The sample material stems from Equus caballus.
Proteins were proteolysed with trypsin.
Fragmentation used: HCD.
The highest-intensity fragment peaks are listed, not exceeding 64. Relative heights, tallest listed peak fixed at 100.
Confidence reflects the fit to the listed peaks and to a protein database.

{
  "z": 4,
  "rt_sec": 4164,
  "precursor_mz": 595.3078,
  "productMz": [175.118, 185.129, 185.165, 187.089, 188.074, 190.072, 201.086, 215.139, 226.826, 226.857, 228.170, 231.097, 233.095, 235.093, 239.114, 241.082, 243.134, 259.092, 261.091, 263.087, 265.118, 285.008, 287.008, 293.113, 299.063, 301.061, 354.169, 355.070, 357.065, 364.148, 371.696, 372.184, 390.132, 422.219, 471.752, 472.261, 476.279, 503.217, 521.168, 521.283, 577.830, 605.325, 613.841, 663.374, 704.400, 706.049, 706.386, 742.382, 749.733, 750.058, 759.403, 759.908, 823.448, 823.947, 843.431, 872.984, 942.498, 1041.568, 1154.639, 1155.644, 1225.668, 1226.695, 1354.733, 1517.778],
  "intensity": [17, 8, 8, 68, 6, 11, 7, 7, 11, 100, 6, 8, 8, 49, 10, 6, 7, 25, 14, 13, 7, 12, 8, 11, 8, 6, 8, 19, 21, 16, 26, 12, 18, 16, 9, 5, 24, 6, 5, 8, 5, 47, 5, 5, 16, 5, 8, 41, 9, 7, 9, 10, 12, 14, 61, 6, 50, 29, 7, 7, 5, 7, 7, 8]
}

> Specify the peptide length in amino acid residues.
It contains 20 residues.

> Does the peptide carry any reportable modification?
None.

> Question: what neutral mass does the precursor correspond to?
Using (m/z − 1.00728) × 4, the mass is 2377.202 Da.

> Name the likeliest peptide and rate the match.
MMEEIVKYEALVVTHESTIR
Estimated confidence: 99%

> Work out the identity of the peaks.
175.118 is y1 | 185.129 is int. AL | 201.086 is int. EA | 215.139 is int. TI | 228.170 is int. VK | 231.097 is int. EE-CO | 233.095 is int. ME-CO | 235.093 is a2 | 239.114 is int. TH | 241.082 is int. EE-H2O | 243.134 is int. EI | 259.092 is int. EE | 261.091 is int. ME | 263.087 is b2 | 265.118 is int. YE-CO | 293.113 is int. YE | 364.148 is int. YEA | 371.696 is y6++ | 390.132 is int. MEE | 422.219 is y7++ | 471.752 is y8++ | 476.279 is y4 | 503.217 is int. MEEI | 521.168 is b4 | 521.283 is y9++ | 577.830 is y10++ | 605.325 is y5 | 706.049 is y18+++ | 706.386 is y18+++ iso1 | 742.382 is y6 | 749.733 is y19+++ | 759.403 is y13++ | 759.908 is y13++ iso1 | 823.448 is y14++ | 823.947 is y14++ iso1 | 843.431 is y7 | 872.984 is y15++ | 942.498 is y8 | 1041.568 is y9 | 1154.639 is y10 | 1155.644 is y10 iso1 | 1225.668 is y11 | 1354.733 is y12 | 1517.778 is y13

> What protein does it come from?
Fibrinogen gamma chain (FGG, F6W2Y1), residues 115 to 134.

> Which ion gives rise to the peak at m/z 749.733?
At m/z 749.733: y19+++, corresponding to the last 19 residues (MEEIVKYEALVVTHESTIR), charge 3+.

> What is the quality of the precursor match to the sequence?
Theoretical m/z 595.3078; mass error 0.0 ppm.